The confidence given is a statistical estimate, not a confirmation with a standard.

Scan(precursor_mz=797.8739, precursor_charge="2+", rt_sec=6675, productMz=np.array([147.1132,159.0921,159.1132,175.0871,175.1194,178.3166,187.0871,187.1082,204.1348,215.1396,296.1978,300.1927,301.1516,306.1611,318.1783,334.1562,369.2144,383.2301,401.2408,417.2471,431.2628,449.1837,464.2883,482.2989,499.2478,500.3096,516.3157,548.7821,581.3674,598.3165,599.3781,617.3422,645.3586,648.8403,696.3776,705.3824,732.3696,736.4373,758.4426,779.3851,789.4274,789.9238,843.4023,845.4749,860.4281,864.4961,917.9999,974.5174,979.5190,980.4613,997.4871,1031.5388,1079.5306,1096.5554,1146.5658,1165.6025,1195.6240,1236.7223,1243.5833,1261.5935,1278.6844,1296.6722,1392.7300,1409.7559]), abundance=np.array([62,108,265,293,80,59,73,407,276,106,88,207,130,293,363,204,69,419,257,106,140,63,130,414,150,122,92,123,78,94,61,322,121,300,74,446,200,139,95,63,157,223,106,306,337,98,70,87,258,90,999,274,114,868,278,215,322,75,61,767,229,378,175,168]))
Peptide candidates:
  FWDDGESLEVLER (very high)
Formula: C71H103N17O25
Precursor error: +1.3 ppm
Matched intensity: 21%
Bonds covered: 10 of 12
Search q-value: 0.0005
From protein: Lysosomal alpha-glucosidase (GAA, P10253)
Position in protein: 858-870
Organism: Homo sapiens
Precursor neutral mass: 1593.733 Da
Stretches of unproven order: F1-W2, L11-E12
Peak assignments: 175.1194 -> y1, 417.2471 -> y3, 516.3157 -> y4, 645.3586 -> y5, 758.4426 -> y6, 845.4749 -> y7, 974.5174 -> y8, 1031.5388 -> y9, 1146.5658 -> y10, 1261.5935 -> y11, 334.1562 -> b2, 449.1837 -> b3, 1243.5833 -> y11-H2O, 306.1611 -> a2, 159.0921 -> imm(W)

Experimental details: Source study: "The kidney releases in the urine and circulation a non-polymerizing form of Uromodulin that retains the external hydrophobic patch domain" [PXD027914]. Derived from Homo sapiens. Conditions of this sample: method: Orbitrap Fusion Lumos, trypsin digest, EThcD. Peptides were generated by digestion with trypsin. Spectra were acquired by HCD fragmentation.